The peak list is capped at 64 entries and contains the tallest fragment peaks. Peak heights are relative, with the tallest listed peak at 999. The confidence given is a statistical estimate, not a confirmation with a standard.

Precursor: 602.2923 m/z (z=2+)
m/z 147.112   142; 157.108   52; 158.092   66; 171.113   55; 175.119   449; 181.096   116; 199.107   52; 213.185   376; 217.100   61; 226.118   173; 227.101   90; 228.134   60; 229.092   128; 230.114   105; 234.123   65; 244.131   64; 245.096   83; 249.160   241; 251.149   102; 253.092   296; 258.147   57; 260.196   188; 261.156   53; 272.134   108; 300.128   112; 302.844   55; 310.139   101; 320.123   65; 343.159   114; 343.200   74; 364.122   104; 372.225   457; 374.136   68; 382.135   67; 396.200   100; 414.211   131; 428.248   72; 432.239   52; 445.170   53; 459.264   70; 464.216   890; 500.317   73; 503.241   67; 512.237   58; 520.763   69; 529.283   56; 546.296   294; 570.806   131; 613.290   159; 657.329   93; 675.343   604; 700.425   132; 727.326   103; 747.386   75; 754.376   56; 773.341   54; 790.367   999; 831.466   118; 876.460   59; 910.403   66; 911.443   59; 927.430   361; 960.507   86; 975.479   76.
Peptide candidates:
1. YLHDESGLNR | 0.99
Theoretical neutral mass: 1202.5680 Da
Bonds covered: 7 of 9
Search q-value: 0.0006
Protein: Septin-2 (SEPTIN2, Q15019)
Protein positions: 129-138
Taxon: Homo sapiens
Neutral mass: 1202.570 Da
Matched peaks: y1-H2O+ (157.11) | y1-NH3+ (158.09) | int. GL (171.11) | y1+ (175.12) | int. LN (228.13) | a2+ (249.16) | int. LH (251.15) | int. HD (253.09) | y2-NH3+ (272.13) | int. HDE-H2O (364.12) | int. HDE (382.14) | b3-H2O+ (396.20) | b3+ (414.21) | y4+ (459.26) | y8++ (464.22) | y9-NH3++ (512.24) | y9++ (520.76) | y5+ (546.30) | y6-H2O+ (657.33) | y6+ (675.34) | y7-NH3+ (773.34) | y7+ (790.37) | y8-NH3+ (910.40) | y8+ (927.43)

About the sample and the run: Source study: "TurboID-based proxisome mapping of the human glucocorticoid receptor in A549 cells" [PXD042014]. Organism: Homo sapiens. Sample conditions: strain: A549; material: cells; extract: streptavidin pull-down of biotinylated proteins. Protease: trypsin. The peptide ions were fragmented by HCD; the mass spectrometer was Q Exactive HF.